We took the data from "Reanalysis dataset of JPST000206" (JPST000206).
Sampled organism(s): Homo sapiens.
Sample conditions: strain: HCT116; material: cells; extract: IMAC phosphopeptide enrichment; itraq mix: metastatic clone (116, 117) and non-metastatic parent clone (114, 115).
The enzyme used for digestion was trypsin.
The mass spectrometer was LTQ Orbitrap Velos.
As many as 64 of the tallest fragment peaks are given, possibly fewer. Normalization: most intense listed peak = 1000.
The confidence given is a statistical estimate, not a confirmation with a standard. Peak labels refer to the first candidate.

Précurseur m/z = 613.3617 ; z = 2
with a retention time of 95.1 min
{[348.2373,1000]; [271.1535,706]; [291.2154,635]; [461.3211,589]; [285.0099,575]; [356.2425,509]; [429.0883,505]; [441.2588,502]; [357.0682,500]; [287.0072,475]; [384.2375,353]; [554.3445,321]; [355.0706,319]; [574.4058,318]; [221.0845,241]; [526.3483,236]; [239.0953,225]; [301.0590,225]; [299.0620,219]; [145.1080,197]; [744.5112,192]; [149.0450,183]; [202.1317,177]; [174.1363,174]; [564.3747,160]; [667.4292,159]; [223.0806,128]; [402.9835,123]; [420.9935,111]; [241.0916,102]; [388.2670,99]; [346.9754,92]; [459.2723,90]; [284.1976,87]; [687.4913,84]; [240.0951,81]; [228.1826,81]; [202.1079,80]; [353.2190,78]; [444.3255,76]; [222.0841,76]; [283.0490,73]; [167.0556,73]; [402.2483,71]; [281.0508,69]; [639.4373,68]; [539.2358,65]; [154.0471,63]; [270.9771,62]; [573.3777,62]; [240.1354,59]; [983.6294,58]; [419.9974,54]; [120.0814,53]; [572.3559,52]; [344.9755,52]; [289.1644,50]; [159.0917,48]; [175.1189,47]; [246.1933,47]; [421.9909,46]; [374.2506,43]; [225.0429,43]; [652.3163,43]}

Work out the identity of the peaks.
291.22,y1
348.24,y2
461.32,y3
574.41,y4
687.49,y5
744.51,y6
202.13,b1
539.24,b4
652.32,b5
271.15,b2-H3PO4
384.24,b3-H3PO4
441.26,b4-H3PO4
554.34,b5-H3PO4
667.43,b6-H3PO4
174.14,a1
564.37,precursor-H3PO4++
284.20,int IGL
145.11,intact tag

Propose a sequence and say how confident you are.
(itraq4)-GS(ph)IGLLLGK(itraq4) (0.99)

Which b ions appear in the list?
b1, b4 and b5.

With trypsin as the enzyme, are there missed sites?
It has none.

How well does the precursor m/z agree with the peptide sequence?
Calc. m/z 613.3616, error +0.2 ppm.

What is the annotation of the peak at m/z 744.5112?
The identity of the m/z 744.5112 peak is y6: the last 6 residues (GLLLGK), charge 1+.